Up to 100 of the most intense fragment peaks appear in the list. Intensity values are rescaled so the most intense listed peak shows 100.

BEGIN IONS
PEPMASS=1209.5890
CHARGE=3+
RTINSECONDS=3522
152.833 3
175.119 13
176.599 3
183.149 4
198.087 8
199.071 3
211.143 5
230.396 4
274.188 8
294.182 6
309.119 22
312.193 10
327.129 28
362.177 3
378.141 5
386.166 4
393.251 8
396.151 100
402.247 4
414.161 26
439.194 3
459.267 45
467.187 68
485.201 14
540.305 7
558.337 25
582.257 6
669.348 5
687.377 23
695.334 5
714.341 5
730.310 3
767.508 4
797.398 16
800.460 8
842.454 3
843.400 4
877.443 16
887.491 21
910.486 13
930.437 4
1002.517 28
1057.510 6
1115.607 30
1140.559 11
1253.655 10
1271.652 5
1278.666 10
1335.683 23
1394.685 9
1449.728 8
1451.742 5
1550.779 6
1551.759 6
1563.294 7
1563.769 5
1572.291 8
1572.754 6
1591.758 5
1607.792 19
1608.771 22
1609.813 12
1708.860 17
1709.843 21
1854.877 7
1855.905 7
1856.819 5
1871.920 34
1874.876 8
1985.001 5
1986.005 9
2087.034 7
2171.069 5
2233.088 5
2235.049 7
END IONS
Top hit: [Gln->pyro-Glu]-QSQSAPLTVEEQIM[Oxidation]TIYTGTNGYLDSLEVGQVR (almost certain, 99%)
Monoisotopic mass: 3625.7458 Da | Precursor mass error: -0.2 ppm | Order not fixed by the main ion series: Q1-S2, T8-I13, M14-T15
Annotated peaks:
m/z 175.119: y1
m/z 183.149: internal PL-CO
m/z 199.071: b2
m/z 211.143: internal PL
m/z 274.188: y2
m/z 294.182: internal PLT-H2O
m/z 309.119: b3-H2O
m/z 312.193: internal PLT
m/z 327.129: b3
m/z 362.177: internal IM[Oxidation]T
m/z 386.166: a4
m/z 396.151: b4-H2O
m/z 402.247: y3
m/z 414.161: b4
m/z 459.267: y4
m/z 467.187: b5-H2O
m/z 485.201: b5
m/z 540.305: internal PLTVE
m/z 558.337: y5
m/z 582.257: b6
m/z 669.348: internal PLTVEE
m/z 687.377: y6
m/z 695.334: b7
m/z 800.460: y7
m/z 877.443: b9-H2O
m/z 887.491: y8
m/z 1002.517: y9
m/z 1115.607: y10
m/z 1278.666: y11
m/z 1335.683: y12
m/z 1394.685: b13
m/z 1449.728: y13
m/z 1550.779: y14
m/z 1563.294: y28-NH3++
m/z 1607.792: y15
m/z 1708.860: y16
m/z 1854.877: y17-NH3
m/z 1871.920: y17
m/z 1985.001: y18
m/z 1986.005: y18 isotope
m/z 2233.088: y20

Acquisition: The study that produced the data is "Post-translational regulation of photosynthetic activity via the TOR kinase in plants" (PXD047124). Derived from Nicotiana benthamiana. The sample: material: leaf; treatment: biotin labelling; time: 30 min; extract: streptavidin enrichment of biotinylated proteins. Proteins were digested with trypsin. Precursors were fragmented using HCD; instrument: Q Exactive.